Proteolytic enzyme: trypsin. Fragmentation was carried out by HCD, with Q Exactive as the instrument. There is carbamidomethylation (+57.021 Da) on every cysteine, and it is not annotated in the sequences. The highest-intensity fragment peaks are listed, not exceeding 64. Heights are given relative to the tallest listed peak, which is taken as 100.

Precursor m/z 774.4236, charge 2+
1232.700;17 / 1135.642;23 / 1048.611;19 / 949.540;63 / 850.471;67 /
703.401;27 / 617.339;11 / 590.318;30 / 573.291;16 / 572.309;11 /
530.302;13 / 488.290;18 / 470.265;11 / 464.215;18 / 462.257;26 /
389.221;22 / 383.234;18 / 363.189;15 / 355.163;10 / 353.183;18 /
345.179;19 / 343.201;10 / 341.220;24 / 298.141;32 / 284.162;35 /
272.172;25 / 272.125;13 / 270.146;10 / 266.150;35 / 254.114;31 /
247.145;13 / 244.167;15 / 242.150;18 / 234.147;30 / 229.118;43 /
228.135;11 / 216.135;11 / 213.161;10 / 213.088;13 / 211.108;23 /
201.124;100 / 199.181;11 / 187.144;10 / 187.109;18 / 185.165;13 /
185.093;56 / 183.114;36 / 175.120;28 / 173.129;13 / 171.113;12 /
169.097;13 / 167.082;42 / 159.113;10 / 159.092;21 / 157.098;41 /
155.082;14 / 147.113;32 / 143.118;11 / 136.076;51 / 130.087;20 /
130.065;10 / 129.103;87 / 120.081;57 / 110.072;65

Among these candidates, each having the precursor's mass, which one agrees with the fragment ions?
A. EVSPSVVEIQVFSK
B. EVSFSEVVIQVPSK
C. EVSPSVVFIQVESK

C. How many b and y ions match? 8 for A, 4 for B and 12 for C.

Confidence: confident, 99%
Explained peaks: 120.081 [imm F], 129.103 [y1-H2O+], 130.087 [y1-NH3+], 147.113 [y1+], 157.098 [int(SP-CO)], 159.113 [int(VS-CO)], 167.082 [int(SP-H2O)], 169.097 [int(VS-H2O)], 185.093 [int(SP)], 187.109 [int(VS)], 201.124 [a2+], 211.108 [b2-H2O+], 216.135 [y2-H2O+], 228.135 [int(QV)], 229.118 [b2+], 234.147 [y2+], 242.150 [int(IQ)], 247.145 [int(VF)], 254.114 [int(SPS-H2O)], 266.150 [int(VSP-H2O)], 272.125 [int(SPS)], 284.162 [int(VSP)], 298.141 [b3-H2O+], 341.220 [int(IQV)], 345.179 [y3-H2O+], 363.189 [y3+], 383.234 [int(PSVV)], 389.221 [int(FIQ)], 462.257 [y4+], 470.265 [int(IQVE)], 488.290 [int(VFIQ)], 530.302 [int(PSVVF)], 572.309 [y5-H2O+], 573.291 [y5-NH3+], 590.318 [y5+], 703.401 [y6+], 850.471 [y7+], 949.540 [y8+], 1048.611 [y9+], 1135.642 [y10+], 1232.700 [y11+]